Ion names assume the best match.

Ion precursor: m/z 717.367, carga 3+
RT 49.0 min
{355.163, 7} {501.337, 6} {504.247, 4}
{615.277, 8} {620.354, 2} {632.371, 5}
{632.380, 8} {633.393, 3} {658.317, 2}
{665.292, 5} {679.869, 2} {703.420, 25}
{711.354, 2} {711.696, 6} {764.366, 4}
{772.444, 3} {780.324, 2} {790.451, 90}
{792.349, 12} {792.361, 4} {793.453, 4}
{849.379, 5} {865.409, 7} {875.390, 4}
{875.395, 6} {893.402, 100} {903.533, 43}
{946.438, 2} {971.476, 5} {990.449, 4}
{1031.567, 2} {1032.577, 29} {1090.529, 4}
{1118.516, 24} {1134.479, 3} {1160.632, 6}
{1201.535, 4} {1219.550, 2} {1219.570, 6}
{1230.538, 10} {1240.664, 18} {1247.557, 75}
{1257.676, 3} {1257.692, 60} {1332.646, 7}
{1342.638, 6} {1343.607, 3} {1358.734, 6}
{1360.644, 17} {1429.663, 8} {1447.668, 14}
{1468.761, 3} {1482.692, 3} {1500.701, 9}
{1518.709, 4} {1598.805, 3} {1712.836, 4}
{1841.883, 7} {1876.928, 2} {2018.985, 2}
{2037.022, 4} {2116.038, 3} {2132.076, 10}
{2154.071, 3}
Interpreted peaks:
* 501.337 = y4
* 632.380 = y5
* 703.420 = y6
* 790.451 = y7
* 903.533 = y8
* 1032.577 = y9
* 1160.632 = y10
* 1257.692 = y11
* 1358.734 = y12
* 679.869 = y12++
* 2037.022 = y17
* 792.349 = b6
* 893.402 = b7
* 990.449 = b8
* 1118.516 = b9
* 1247.557 = b10
* 1360.644 = b11
* 1447.668 = b12
* 1518.709 = b13
* 772.444 = y7-H2O
* 1240.664 = y11-NH3
* 620.354 = y11-H2O++
* 2018.985 = y17-H2O
* 875.390 = b7-H2O
* 1230.538 = b10-NH3
* 615.277 = b10-H2O++
* 1342.638 = b11-H2O
* 1343.607 = b11-NH3
* 1429.663 = b12-H2O
* 1500.701 = b13-H2O
* 865.409 = a7
* 1332.646 = a11
* 711.354 = p-H2O+++
* 711.696 = p-NH3+++
* 355.163 = internal-PQE
Candidates, best first:
* IDDREYTPQEISAMILQK (99%)
Molecular formula: C93H152N24O32S; Monoisotopic mass: 2149.0725 Da; Cleavages seen: 10 of 17; Source protein: Chaperone protein DnaK (dnaK, A0A3M7LBM4); Observed mass: 2149.079 Da; Residues the ladder does not order: D2-Y6, I15-K18

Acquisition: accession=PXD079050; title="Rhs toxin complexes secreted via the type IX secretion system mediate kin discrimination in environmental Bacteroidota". The analysed material came from Chryseobacterium nematophagum. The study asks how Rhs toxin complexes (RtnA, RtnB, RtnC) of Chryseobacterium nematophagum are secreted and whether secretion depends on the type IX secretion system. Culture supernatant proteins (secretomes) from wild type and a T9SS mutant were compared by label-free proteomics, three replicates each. Conditions of this sample: material: culture supernatant (secreted proteins); genotype: wild type; time: overnight culture; extract: TCA precipitation. Proteins were cut into peptides with trypsin. Recorded on timsTOF HT.